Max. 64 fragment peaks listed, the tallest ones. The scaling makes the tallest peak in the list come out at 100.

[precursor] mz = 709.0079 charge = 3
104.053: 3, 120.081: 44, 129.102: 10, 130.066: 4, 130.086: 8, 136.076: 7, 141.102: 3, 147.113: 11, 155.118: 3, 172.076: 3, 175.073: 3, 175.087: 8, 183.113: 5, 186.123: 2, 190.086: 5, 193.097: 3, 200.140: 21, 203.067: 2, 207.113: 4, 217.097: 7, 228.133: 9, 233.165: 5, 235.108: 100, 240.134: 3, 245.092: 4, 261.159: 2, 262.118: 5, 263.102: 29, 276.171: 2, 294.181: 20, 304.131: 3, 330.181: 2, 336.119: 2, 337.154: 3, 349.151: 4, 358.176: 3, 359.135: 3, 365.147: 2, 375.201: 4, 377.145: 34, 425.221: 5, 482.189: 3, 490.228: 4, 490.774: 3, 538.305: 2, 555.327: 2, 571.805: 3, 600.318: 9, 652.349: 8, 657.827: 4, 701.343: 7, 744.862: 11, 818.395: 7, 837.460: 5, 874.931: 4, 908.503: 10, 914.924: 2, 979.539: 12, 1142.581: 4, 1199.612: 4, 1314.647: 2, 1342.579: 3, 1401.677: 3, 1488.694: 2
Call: DFNLFSSDGYAAK[Carbamidomethyl]NLMFK
Conf.: 0.90
Alternatives: n/a
PTMs: carbamidomethylation on K13
Chemical formula: C97H141N23O29S
Calculated monoisotopic mass: 2123.9986 Da
Error: +1.5 ppm
Matched intensity: 84%
Bond coverage: 16 of 17
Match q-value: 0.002
Precursor neutral mass: 2124.002 Da
Residues the ladder does not order: D1-F2
Interpreted peaks:
  104.053 imm. M
  120.081 imm. F
  129.102 y1-H2O
  130.086 y1-NH3
  136.076 imm. Y
  147.113 y1
  175.073 int. SS
  200.140 int. NL-CO
  203.067 int. SD
  228.133 int. NL
  233.165 int. LF-CO
  235.108 a2
  245.092 b2-H2O
  261.159 int. LF
  262.118 int. FN
  263.102 b2
  276.171 y2-H2O
  294.181 y2
  336.119 int. DGY
  349.151 a3
  359.135 b3-H2O
  375.201 int. FNL
  377.145 b3
  425.221 y3
  490.228 b4
  538.305 y4
  571.805 y9++
  600.318 y10++
  652.349 y5
  657.827 y11++
  701.343 y12++
  744.862 y13++
  818.395 y14++
  837.460 y6
  874.931 y15++
  908.503 y7
  979.539 y8
  1199.612 y10
  1314.647 y11
  1401.677 y12

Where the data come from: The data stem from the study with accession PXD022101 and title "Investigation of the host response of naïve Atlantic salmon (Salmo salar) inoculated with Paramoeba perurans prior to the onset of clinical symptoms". Organism of origin: Salmo salar. Recorded for this sample: material: blood serum. Protease used: trypsin. The instrument in this experiment was Q Exactive; ions were fragmented by HCD.